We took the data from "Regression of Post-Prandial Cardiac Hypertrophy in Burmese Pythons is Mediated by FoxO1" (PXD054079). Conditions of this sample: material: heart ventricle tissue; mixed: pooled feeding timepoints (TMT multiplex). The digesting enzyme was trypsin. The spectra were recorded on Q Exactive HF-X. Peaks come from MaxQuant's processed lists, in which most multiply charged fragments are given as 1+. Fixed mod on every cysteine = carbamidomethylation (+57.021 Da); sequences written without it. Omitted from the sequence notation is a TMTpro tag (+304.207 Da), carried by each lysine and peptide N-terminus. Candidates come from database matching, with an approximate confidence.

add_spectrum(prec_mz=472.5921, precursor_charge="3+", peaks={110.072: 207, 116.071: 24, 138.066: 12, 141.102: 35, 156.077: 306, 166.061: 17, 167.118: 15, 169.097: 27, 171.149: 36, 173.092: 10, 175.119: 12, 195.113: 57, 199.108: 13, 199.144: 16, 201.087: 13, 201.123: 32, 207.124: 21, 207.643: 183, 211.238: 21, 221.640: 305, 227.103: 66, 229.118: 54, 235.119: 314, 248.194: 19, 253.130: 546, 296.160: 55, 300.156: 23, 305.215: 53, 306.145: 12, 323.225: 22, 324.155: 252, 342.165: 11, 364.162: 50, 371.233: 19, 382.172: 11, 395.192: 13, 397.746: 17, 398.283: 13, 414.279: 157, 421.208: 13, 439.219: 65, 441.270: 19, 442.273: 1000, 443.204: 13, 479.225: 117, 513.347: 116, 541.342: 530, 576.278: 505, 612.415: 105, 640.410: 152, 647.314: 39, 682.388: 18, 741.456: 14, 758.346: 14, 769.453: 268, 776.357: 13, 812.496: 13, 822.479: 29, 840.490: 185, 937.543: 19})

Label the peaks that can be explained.
y1 +H at 156.077 | y2 +P at 253.130 | y3 +E at 382.172 | y4 +P at 479.225 | y5 +P at 576.278 | y6 +A at 647.314 | y7 +E at 776.357 | b1 +H at 442.273 | b1++ at 221.640 | b2 +V at 541.342 | b3 +V at 640.410 | b4 +E at 769.453 | b5 +A at 840.490 | b6 +P at 937.543 | y1-H2O at 138.066 | y2-H2O at 235.119 | y3-H2O at 364.162 | y7-H2O at 758.346 | b5-H2O at 822.479 | a1 at 414.279 | a2 at 513.347 | a3 at 612.415 | a4 at 741.456 | a5 at 812.496 | AP-CO internal at 141.102 | PP-CO internal at 167.118 | AP internal at 169.097 | VV-CO internal at 171.149 | EA-CO internal at 173.092 | PP internal at 195.113 | PE-CO internal at 199.108 | VV internal at 199.144 | EA internal at 201.087 | VE-CO internal at 201.123 | PE internal at 227.103 | VE internal at 229.118 | VEA internal at 300.156 | PPE-H2O internal at 306.145 | PPE internal at 324.155 | EAPP internal at 395.192 | PPEP internal at 421.208 | immonium H at 110.072 | cleaved tag at 305.215

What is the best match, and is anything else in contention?
HVVEAPPEPH (0.99)

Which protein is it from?
Titin (TTN, A0A9F5I8Y1), residues 752 to 761.

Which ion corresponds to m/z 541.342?
It is b2 at m/z 541.342: the first 2 residues (HV), charge 1+.

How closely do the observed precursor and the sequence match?
We calculate m/z 472.5916, so the error is +1.1 ppm.

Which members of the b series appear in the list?
b1, b2, b3, b4, b5 and b6.